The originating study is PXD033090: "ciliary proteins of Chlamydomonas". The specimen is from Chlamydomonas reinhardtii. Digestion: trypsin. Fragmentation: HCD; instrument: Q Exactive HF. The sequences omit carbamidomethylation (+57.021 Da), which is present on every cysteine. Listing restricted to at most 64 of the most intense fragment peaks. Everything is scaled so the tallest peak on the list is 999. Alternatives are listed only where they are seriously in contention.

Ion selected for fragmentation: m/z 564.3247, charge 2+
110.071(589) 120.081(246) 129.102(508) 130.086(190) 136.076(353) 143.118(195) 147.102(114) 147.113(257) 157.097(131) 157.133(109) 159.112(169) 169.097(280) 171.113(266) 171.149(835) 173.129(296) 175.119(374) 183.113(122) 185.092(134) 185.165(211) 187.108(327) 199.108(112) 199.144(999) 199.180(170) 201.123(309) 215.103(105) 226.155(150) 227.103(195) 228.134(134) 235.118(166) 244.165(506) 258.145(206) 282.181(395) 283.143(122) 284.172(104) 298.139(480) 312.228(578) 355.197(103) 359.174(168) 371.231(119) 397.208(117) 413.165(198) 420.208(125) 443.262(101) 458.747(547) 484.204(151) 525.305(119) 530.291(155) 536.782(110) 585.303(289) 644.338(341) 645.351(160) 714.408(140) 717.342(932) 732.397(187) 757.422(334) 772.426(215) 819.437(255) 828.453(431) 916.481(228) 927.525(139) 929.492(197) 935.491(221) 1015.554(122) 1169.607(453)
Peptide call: LSVALNSAQPK
Est. probability: 90%
Other contenders: nothing close
Modifications: none
Mass error: +0.2 ppm
Intensity explained: 27%
Observed mass: 1126.635 Da
Residues whose order the peaks leave open: L1-S2, A8-Q9
Fragment annotation: {"y1-18": 129.102, "y1-17": 130.086, "y1": 147.113, "a2": 173.129, "b2-18": 183.113, "b2": 201.123, "y2-18": 226.155, "y2": 244.165, "SVA internal": 258.145, "b3-18": 282.181, "y3-17": 355.197, "b4": 371.231, "y4": 443.262, "y5": 530.291, "y6": 644.338, "y7": 757.422, "y8": 828.453, "y9": 927.525}
Probable co-eluting peptide: VVLVPAEDASK/2 at m/z 564.32, with b2 199.144, b3 312.228, y4 420.208, y7 717.342, y9 929.492